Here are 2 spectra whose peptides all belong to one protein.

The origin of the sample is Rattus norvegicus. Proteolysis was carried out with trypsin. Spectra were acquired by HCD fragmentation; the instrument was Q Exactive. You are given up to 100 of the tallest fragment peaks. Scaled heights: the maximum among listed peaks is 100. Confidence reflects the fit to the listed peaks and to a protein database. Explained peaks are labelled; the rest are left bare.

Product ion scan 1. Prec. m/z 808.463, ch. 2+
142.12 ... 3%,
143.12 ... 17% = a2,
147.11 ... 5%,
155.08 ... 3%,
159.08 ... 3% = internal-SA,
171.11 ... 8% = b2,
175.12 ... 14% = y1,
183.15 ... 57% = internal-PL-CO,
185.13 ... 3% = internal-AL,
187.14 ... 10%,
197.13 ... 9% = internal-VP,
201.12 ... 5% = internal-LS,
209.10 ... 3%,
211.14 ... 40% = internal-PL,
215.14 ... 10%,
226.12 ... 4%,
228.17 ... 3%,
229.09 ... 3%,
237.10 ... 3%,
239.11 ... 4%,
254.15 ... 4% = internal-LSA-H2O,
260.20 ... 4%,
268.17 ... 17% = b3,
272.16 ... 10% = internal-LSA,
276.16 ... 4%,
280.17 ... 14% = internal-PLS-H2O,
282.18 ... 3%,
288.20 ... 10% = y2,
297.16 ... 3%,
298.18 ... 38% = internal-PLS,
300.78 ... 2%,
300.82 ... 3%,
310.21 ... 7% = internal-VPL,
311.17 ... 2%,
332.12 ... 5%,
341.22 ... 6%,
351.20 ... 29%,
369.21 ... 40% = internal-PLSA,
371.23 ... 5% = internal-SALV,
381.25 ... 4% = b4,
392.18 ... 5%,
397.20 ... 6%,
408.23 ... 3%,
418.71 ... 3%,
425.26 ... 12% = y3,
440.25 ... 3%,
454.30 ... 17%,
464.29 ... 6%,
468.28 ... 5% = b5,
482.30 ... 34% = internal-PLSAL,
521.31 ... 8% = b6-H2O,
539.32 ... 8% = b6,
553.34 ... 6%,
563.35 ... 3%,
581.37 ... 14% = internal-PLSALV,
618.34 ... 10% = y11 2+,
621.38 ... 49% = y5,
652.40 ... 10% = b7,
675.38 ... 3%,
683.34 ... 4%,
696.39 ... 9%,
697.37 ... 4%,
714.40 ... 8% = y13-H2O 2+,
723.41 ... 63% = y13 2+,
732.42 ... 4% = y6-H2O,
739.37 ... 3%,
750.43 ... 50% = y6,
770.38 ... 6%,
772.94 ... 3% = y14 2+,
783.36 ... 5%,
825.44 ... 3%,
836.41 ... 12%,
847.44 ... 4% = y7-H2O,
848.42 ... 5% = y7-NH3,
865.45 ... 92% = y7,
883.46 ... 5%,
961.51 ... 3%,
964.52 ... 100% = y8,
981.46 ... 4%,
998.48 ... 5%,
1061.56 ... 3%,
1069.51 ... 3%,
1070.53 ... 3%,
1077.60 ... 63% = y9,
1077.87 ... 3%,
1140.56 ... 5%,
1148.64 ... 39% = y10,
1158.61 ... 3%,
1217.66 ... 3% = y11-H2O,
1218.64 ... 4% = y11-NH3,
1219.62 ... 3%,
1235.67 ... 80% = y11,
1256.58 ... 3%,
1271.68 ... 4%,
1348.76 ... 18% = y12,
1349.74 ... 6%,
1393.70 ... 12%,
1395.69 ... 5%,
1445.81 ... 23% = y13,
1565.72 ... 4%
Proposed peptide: AVPLSALVDEPVHIR (prob. 99%)

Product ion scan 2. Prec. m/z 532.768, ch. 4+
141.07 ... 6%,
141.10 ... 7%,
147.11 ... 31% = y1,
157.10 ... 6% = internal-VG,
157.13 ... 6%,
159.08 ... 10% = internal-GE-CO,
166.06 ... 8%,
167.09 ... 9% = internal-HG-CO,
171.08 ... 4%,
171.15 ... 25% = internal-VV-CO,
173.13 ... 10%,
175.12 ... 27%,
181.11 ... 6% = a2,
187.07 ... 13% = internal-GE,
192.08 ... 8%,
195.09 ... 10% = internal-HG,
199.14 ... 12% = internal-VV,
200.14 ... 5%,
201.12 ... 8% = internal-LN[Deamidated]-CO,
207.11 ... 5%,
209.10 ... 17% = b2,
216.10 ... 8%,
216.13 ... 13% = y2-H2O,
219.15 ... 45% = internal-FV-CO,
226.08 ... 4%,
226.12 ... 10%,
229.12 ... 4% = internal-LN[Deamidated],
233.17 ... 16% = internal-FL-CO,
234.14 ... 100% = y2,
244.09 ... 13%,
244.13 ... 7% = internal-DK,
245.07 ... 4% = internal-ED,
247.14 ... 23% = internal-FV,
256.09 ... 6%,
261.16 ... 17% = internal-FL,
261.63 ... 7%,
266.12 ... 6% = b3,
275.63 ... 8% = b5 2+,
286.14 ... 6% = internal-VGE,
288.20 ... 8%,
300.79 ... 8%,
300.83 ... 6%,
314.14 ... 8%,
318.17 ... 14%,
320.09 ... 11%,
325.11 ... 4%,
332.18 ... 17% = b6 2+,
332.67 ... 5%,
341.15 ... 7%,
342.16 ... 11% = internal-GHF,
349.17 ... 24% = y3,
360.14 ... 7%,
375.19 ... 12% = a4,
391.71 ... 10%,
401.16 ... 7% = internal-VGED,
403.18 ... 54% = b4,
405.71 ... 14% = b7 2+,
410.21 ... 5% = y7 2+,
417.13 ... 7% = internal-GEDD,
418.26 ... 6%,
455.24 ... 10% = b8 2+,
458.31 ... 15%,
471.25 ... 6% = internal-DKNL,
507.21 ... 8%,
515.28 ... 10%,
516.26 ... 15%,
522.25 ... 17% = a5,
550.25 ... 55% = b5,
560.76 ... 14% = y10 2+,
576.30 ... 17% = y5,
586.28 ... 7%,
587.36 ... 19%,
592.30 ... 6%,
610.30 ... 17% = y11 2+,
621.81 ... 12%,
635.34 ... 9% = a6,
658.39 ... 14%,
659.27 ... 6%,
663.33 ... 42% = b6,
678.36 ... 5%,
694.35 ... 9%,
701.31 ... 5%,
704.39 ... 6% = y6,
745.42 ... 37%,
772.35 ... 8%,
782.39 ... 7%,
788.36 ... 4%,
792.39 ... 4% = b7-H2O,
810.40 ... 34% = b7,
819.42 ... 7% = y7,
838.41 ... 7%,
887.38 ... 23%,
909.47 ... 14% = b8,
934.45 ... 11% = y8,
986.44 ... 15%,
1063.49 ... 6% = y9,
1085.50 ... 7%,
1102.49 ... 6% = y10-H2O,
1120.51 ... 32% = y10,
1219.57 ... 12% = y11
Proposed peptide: AHGHFLFVVGEDDKNLN[Deamidated]SK (prob. 98%)

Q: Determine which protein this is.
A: Bile acid-CoA:amino acid N-acyltransferase (Baat, Q63276).

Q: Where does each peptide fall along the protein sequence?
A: AVPLSALVDEPVHIR (6-20), AHGHFLFVVGEDDKNLNSK (316-334).

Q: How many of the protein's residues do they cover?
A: Of the 420 residues in the protein, the peptides cover 34, or 8%.